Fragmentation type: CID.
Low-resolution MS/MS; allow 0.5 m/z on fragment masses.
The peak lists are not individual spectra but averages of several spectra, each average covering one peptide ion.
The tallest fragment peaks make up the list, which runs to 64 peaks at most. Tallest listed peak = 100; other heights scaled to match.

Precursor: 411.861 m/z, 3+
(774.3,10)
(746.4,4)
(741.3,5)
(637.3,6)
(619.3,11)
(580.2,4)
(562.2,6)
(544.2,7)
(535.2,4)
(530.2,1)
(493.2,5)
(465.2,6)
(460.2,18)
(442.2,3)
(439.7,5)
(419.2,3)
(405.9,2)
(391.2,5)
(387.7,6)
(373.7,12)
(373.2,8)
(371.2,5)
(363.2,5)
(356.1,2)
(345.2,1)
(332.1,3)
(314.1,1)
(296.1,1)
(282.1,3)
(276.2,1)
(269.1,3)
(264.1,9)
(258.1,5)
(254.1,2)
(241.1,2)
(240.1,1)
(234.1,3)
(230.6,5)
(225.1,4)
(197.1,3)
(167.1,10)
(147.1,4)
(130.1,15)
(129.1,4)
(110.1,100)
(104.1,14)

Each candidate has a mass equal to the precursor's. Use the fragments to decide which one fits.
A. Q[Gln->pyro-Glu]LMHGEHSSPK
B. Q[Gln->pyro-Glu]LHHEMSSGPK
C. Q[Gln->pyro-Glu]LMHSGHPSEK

C.

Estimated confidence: 99%
Fragment ions: y1 = 147.1, y2 = 276.2, y3 = 363.2, y4 = 460.2, y4^2 = 230.6, y7 = 741.3, y7^2 = 371.2, y8^2 = 439.7, b2 = 225.1, b3 = 356.1, b4 = 493.2, b5 = 580.2, b6 = 637.3, b7 = 774.3, b7^2 = 387.7, b10^2 = 544.2, y1-H2O = 129.1, y1-NH3 = 130.1, y2-H2O = 258.1, y4-H2O = 442.2, b6-H2O = 619.3, a2 = 197.1, a4 = 465.2, immonium M = 104.1, immonium H = 110.1